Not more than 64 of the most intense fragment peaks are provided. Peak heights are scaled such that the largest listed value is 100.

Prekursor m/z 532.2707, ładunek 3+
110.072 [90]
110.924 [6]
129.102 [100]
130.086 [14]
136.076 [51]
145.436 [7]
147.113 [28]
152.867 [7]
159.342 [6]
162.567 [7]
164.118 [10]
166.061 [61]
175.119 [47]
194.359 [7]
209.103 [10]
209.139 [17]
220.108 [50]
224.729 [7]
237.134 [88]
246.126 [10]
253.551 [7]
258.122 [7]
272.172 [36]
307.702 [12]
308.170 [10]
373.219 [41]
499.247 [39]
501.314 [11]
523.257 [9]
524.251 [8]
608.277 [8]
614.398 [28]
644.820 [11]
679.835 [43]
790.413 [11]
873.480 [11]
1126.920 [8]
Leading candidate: VHAGNENSGDLKTPR - firm
Modifications: none | Calculated mass: 1593.7859 Da | Precursor mass error: +2.7 ppm | Share of listed intensity explained: 53%
Fragment ions: 110.072: Imm-H, 237.134: b(2), 175.119: y(1), 679.835: y(13)++, 373.219: y(3), 499.247: y(14)+++, 272.172: y(2), 614.398: y(5), 209.139: a(2), 307.702: y(5)++, 873.480: y(8), 501.314: y(4), 209.103: internal HA, 308.170: b(3), 608.277: b(6)

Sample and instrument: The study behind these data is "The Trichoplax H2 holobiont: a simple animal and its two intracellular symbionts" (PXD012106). Source organism: Trichoplax sp. H2. Experimental condition: material: whole animals. The proteins underwent trypsin digestion. For these measurements the instrument was Q Exactive and fragmentation was done by HCD.